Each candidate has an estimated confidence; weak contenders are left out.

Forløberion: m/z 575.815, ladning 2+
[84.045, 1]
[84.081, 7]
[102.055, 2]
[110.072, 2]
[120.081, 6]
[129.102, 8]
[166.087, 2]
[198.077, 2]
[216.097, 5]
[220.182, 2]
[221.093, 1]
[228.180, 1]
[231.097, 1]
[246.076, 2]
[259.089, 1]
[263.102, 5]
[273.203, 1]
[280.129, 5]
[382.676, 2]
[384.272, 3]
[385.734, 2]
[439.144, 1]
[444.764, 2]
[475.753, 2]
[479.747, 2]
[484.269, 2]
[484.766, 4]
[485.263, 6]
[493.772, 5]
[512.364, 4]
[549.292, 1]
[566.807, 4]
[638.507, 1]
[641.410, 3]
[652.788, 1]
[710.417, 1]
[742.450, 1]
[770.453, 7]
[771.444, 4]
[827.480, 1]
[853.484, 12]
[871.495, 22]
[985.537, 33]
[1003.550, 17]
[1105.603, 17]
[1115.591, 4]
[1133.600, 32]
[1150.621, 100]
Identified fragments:
166.087,y1
280.129,y2
384.272,b3
512.364,b4
641.410,b5
770.453,b6
385.734,b6++
871.495,b7
985.537,b8
263.102,y2-NH3
853.484,b7-H2O
484.269,b8-H2O++
484.766,b8-NH3++
228.180,a2
566.807,prec-H2O++
1150.621,prec
84.045,immonium E-H2O
84.081,immonium K-NH3
102.055,immonium E
120.081,immonium F
Peptide: RVKKEETNF
How sure: very high, 99%
Other candidates: none close
Mods: none
Molecular formula: C50H83N15O16
Matched intensity: 64%
Bonds covered: 6 of 8
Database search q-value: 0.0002
Source protein: Zinc finger protein 445 (ZNF445, P59923)
Order not fixed by the main ion series: R1-K3

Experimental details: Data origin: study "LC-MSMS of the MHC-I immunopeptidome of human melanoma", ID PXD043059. organism=Homo sapiens. Conditions of this sample: extract: MHC class I immunoprecipitated peptides. These are peptides measured without any protease digest. Instrument = orbitrap.